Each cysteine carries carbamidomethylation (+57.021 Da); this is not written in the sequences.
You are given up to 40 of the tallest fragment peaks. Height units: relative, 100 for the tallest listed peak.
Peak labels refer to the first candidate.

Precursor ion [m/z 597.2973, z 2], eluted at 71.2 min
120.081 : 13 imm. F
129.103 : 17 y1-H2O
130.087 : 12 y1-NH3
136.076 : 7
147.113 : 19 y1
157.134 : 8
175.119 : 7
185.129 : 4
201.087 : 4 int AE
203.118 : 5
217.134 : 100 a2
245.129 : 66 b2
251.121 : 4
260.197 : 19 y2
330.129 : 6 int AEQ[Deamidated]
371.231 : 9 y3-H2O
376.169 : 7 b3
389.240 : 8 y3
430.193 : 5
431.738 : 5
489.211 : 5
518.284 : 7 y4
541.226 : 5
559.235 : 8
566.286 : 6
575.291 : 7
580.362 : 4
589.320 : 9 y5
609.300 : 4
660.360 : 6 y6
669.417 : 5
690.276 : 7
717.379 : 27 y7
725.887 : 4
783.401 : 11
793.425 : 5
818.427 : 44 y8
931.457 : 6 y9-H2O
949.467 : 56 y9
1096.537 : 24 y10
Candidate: PFMTGAAEQ[Deamidated]IK [secure]
PTMs: deamidation on Q9; Elemental formula: C53H84N12O17S; Matched intensity: 80%; Residues whose order the peaks leave open: none

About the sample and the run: The sample comes from Homo sapiens. Conditions of this sample: run type: fraction series; strain: HEK293; material: cells; dose: 250 µg peptide; fraction: 05. Digestion of the proteins employed trypsin. Fragmentation mode: HCD.